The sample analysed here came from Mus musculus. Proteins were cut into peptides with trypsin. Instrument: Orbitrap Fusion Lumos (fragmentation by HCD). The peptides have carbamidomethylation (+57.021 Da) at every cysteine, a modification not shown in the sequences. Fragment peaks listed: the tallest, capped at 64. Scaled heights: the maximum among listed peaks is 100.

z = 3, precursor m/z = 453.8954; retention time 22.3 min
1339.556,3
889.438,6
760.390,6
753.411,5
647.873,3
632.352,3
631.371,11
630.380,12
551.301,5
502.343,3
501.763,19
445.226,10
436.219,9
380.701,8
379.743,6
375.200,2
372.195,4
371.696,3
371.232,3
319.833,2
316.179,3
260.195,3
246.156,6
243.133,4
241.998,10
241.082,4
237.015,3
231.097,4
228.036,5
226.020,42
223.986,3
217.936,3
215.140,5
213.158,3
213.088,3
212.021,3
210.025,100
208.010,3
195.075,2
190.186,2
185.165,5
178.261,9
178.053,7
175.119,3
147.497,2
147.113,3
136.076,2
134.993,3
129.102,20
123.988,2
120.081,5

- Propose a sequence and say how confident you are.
  EEVLEEGAKEAR (very strong)

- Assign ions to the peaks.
  m/z 175.119: y1
m/z 231.097: a2
m/z 241.082: b2-H2O
m/z 246.156: y2
m/z 316.179: y6^2
m/z 371.696: y7-H2O^2
m/z 375.200: y3
m/z 380.701: y7^2
m/z 436.219: y8-H2O^2
m/z 445.226: y8^2
m/z 501.763: y9^2
m/z 551.301: y10^2
m/z 760.390: y7
m/z 889.438: y8

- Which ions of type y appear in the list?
  y1, y2, y3, y6, y7, y8, y9 and y10.